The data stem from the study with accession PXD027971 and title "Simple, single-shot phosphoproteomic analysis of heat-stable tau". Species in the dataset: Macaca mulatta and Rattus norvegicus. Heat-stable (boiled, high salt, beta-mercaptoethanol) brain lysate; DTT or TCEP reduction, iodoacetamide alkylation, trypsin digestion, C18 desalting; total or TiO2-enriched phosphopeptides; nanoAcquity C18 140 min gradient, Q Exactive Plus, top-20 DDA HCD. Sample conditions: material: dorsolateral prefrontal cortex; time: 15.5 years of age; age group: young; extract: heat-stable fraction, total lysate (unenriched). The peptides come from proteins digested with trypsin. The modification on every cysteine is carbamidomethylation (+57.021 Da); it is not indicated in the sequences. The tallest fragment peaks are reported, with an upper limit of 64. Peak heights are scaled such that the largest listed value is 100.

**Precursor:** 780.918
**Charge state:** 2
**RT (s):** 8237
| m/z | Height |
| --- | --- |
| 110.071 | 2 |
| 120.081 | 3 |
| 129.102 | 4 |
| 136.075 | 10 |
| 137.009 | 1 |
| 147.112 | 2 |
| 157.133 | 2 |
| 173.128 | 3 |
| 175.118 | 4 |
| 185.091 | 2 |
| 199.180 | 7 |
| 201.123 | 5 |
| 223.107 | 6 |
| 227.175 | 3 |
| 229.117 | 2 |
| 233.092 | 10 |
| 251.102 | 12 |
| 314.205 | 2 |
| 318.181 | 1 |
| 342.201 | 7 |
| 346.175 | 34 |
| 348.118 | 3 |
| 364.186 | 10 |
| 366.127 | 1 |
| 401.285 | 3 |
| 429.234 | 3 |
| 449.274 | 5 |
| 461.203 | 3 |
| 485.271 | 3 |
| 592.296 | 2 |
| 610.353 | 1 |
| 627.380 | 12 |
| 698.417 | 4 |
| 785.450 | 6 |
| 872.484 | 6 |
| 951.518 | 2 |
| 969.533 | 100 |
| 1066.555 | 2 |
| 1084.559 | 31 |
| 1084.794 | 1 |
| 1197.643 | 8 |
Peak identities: 136.075 = immonium Y; 173.128 = int SL-CO; 175.118 = y1; 185.091 = int PS; 199.180 = int LI-CO; 201.123 = int SL; 223.107 = a2; 227.175 = int LI; 229.117 = int ID; 233.092 = b2-H2O; 251.102 = b2; 314.205 = int SLI; 342.201 = int LID; 346.175 = b3-H2O; 364.186 = b3; 401.285 = y3; 429.234 = int SLID; 485.271 = y9(2+); 592.296 = b5; 610.353 = y5-NH3; 627.380 = y5; 698.417 = y6; 785.450 = y7; 872.484 = y8; 951.518 = y9-H2O; 969.533 = y9; 1066.555 = y10-H2O; 1084.559 = y10; 1197.643 = y11
Best hit: YSLIDPSSAPELLR (99%)
Modified residues: none; Theoretical neutral mass: 1559.8195 Da